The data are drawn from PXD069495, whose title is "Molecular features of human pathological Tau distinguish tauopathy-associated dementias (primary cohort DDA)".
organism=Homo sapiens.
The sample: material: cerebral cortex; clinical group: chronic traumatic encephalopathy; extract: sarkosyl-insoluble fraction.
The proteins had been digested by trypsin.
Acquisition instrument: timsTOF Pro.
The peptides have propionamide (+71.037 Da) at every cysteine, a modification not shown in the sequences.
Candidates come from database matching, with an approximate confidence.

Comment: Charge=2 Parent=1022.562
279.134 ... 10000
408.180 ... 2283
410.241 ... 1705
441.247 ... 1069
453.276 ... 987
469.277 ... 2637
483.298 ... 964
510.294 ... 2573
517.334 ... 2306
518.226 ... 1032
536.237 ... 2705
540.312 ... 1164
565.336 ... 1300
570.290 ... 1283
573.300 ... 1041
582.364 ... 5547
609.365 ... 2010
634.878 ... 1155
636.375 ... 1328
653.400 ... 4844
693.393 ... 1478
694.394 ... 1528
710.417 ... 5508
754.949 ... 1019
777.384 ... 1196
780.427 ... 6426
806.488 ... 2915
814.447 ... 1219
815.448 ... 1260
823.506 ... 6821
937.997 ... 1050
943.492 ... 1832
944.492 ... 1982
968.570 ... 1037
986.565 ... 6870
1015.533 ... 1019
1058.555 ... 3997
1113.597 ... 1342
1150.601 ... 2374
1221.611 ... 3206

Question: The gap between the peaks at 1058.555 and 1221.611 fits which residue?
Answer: Measured gap 163.056 versus residue mass 163.063: a match to tyrosine (Y).

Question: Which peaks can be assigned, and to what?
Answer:
y2 279.134
y3 408.180
int(PIAQ) 410.241
int(AQIQ) 441.247
b4 469.277
y4-H2O 518.226
y4 536.237
b5-NH3 565.336
b5 582.364
b6-NH3 636.375
b6 653.400
b7-NH3 693.393
b7 710.417
y6 777.384
b8-NH3 806.488
b8 823.506
y8-H2O 943.492
y8-H2O M+1 944.492
b9-H2O 968.570
b9 986.565
y9 1058.555
y10 1221.611

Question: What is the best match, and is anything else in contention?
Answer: QLQVLAGIYPIAQIQEPY (very strong)

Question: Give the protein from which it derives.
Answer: Guanine nucleotide-binding protein-like 1 (GNL1, P36915), residues 424 to 441.

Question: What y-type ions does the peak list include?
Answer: y2, y3, y4, y6, y9 and y10.

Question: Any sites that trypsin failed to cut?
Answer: Zero.